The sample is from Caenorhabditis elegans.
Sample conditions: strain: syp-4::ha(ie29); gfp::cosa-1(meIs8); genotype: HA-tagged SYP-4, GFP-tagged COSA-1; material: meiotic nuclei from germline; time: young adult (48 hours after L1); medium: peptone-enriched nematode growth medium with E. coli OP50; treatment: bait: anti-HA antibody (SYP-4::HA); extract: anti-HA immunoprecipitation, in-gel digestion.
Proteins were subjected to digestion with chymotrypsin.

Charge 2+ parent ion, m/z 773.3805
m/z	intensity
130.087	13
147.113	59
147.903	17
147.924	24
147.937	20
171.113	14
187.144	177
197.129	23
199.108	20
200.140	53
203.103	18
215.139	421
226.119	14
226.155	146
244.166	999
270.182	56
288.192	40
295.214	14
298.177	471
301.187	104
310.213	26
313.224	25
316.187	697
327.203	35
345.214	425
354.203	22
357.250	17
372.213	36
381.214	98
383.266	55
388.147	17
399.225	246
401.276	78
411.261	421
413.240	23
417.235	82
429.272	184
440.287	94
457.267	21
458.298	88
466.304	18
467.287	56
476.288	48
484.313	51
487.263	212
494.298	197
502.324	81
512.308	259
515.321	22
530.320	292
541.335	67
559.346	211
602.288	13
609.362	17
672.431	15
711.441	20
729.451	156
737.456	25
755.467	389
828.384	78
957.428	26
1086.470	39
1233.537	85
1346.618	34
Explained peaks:
mz,ion
487.263,y4
602.288,y5
828.384,y7
957.428,y8
1086.470,y9
1233.537,y10
1346.618,y11
200.140,b2
313.224,b3
295.214,b3-H2O
Possible peptides:
1) AKIFEEPEDPQSR [85%]
Chemical formula: C67H104N18O24
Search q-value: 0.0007
Source protein: Serine/threonine-protein phosphatase 2A regulatory subunit sur-6 (sur-6, G5EDR3)
Species: Caenorhabditis elegans
Specificity: one end was not made by the enzyme
Order not shown by the fragments: A1-K2, P7-E8, P10-R13